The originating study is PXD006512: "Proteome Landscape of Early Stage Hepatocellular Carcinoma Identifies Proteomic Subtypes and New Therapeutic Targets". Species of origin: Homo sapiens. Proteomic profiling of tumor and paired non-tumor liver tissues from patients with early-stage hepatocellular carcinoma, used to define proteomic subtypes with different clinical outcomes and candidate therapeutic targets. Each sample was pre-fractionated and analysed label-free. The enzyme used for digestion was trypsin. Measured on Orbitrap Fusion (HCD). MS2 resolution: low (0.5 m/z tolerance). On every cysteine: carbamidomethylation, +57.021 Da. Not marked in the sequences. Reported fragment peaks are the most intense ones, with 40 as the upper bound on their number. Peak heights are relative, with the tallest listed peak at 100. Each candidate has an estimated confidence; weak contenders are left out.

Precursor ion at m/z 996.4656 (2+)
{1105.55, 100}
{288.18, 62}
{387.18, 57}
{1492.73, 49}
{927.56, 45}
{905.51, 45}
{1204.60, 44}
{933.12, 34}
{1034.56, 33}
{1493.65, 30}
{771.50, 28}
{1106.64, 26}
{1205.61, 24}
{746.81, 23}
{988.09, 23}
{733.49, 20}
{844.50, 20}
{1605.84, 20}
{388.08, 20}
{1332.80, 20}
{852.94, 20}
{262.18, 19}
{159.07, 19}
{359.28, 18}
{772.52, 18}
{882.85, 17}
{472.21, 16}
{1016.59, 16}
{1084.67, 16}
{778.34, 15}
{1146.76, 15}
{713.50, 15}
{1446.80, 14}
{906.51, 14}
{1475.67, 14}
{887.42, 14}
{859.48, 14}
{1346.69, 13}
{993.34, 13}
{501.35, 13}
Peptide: TGEVICQVAEGDKEDVDK 99%
Calculated monoisotopic mass: 1990.9154 Da; Precursor mass error: +0.7 ppm; Backbone bonds with an ion: 11 of 17; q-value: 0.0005; Protein: Aldehyde dehydrogenase, mitochondrial (ALDH2, P05091); Position in protein: 61-78; Taxon: Homo sapiens; Observed mass: 1990.917 Da; Termini: one end was not made by the enzyme; Order not shown by the fragments: T1-G2, G11-D12, K13-V16, D17-K18
Peak labels:
* 1105.55 = y10
* 288.18 = b3
* 387.18 = b4
* 1492.73 = y13
* 905.51 = y8
* 1204.60 = y11
* 1034.56 = y9
* 1493.65 = y13 M+1
* 771.50 = b7-NH3
* 1106.64 = y10 M+1
* 1205.61 = y11 M+1
* 746.81 = y13 2+
* 733.49 = y6
* 1605.84 = y14
* 388.08 = b4 M+1
* 1332.80 = y12
* 852.94 = y15 2+
* 262.18 = y2
* 159.07 = b2
* 359.28 = a4
* 772.52 = b7-NH3 M+1
* 1016.59 = y9-H2O
* 906.51 = y8 M+1
* 1475.67 = y13-NH3
* 887.42 = b8
* 859.48 = a8